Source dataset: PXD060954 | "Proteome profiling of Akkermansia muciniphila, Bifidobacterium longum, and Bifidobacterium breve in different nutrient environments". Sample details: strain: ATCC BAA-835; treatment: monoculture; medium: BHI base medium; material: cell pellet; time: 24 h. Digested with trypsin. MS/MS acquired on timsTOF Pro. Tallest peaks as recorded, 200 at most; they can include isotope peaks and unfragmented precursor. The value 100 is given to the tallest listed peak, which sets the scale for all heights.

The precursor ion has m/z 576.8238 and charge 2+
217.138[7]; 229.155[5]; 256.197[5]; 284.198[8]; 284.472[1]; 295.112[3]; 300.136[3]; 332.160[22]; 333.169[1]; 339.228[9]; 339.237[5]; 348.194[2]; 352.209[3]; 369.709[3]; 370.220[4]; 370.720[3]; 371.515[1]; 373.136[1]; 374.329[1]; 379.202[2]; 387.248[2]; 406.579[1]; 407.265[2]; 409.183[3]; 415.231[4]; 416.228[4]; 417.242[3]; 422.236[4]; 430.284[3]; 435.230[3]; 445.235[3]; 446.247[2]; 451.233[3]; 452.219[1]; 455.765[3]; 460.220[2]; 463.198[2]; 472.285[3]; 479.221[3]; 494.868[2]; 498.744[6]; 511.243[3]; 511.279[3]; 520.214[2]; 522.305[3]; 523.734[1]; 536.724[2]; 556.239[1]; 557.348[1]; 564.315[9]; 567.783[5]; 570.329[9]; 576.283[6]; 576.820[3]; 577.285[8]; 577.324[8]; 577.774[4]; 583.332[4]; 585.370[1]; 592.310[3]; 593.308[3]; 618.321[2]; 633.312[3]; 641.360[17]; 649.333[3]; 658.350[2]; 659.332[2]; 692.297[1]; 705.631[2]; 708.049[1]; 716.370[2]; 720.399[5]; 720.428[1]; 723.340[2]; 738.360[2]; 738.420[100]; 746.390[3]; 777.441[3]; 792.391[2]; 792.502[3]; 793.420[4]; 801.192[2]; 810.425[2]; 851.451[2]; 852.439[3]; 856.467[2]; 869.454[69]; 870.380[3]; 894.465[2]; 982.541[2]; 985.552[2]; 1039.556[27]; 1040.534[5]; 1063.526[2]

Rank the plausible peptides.
IGIMPAYIFK (confidence 99%)

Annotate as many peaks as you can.
y3 407.265, y4 570.329, y5 641.360, y6 738.420, y6(2+) 369.709, y7 869.454, y7(2+) 435.230, y8 982.541, y9 1039.556, b3 284.198, b4 415.231, b6 583.332, b7 746.390, y7-17 852.439, a3 256.197, internal-MPA 300.136, internal-PAY 332.160, internal-MPAY 463.198, internal-PAYIF 592.310